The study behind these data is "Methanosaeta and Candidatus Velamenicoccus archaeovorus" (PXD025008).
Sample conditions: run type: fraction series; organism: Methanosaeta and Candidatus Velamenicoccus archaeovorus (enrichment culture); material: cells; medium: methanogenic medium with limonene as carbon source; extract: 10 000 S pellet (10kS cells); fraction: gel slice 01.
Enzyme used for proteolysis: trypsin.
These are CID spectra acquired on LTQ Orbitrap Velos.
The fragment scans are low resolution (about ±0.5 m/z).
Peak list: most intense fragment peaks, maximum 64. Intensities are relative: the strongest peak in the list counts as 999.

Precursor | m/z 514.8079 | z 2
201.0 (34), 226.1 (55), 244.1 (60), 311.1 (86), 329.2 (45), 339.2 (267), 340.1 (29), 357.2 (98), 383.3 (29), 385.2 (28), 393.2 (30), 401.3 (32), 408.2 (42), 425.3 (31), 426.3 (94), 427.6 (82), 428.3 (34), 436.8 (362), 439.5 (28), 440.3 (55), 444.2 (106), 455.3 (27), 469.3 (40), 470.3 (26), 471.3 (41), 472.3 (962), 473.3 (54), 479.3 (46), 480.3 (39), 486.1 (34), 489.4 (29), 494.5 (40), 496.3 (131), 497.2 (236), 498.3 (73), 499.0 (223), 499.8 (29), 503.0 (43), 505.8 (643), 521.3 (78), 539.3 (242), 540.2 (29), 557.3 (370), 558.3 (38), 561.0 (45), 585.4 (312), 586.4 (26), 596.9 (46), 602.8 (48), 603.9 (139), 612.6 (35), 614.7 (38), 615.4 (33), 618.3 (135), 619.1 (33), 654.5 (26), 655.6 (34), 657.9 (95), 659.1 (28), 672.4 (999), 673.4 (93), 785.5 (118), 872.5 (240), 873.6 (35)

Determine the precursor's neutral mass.
1027.601 Da, obtained as 2 × (m/z − 1.00728).

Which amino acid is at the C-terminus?
Arginine (R)

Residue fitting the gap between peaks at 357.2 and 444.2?
The residue mass of serine (S) is 87.0, which matches the gap of 87.0.

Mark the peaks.
y4	472.3
y5	585.4
y6	672.4
y7	785.5
y8	872.5
y8^2+	436.8
b3	244.1
b4	357.2
b5	444.2
b6	557.3
y4-NH3	455.3
b3-H2O	226.1
b4-H2O	339.2
b5-H2O	426.3
b6-H2O	539.3
a4	329.2
parent-H2O^2+	505.8
y4 iso1	473.3
b6-H2O iso1	540.2
b6 iso1	558.3
y5 iso1	586.4
y6 iso1	673.4
y8 iso1	873.6

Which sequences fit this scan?
GVSISLPSLR [99%]

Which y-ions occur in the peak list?
y4, y5, y6, y7 and y8.